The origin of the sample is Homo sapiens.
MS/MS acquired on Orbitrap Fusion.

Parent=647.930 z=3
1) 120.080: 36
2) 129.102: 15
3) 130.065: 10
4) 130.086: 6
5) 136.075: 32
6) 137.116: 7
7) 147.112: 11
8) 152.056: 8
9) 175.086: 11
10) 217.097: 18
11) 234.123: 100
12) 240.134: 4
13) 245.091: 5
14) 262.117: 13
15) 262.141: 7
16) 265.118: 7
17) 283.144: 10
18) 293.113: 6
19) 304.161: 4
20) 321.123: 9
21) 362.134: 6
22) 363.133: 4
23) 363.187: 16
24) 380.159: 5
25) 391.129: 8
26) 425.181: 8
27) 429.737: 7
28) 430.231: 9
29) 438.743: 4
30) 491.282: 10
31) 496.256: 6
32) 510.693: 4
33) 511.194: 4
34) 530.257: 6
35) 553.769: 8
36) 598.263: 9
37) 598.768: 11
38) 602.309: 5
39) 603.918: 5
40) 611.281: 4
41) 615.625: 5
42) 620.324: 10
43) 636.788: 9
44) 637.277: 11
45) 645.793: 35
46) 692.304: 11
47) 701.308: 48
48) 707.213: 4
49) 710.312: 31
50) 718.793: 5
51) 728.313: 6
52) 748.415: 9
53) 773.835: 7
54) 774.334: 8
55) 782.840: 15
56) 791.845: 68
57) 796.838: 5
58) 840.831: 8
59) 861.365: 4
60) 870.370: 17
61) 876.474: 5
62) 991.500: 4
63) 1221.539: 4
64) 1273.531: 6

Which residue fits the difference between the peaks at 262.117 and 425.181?
Here the gap is 163.064, a match for tyrosine (Y) with its residue mass of 163.063.

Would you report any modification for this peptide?
Yes, record phosphorylation on S5.

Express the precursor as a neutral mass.
Result 1940.768 Da; calc: (m/z − 1.00728) × 3.

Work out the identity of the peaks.
- 147.11: y1
- 262.14: y2
- 363.19: y3
- 491.28: y4
- 620.32: y5
- 748.42: y6
- 876.47: y7
- 438.74: y7++
- 991.50: y8
- 496.26: y8++
- 553.77: y9++
- 611.28: y10++
- 262.12: b2
- 425.18: b3
- 840.83: b13++
- 129.10: y1-H2O
- 130.09: y1-NH3
- 602.31: y5-H2O
- 429.74: y7-H2O++
- 430.23: y7-NH3++
- 645.79: y11-H3PO4++
- 710.31: y12-H3PO4++
- 245.09: b2-NH3
- 791.85: b13-H3PO4++
- 234.12: a2
- 265.12: internal YE-CO
- 293.11: internal YE
- 120.08: immonium F
- 136.08: immonium Y

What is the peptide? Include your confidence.
NFYES[Phospho]DDDQKEKTDK
Confidence: 0.99
Next best: none found

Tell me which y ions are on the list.
y1, y2, y3, y4, y5, y6, y7, y8, y9 and y10.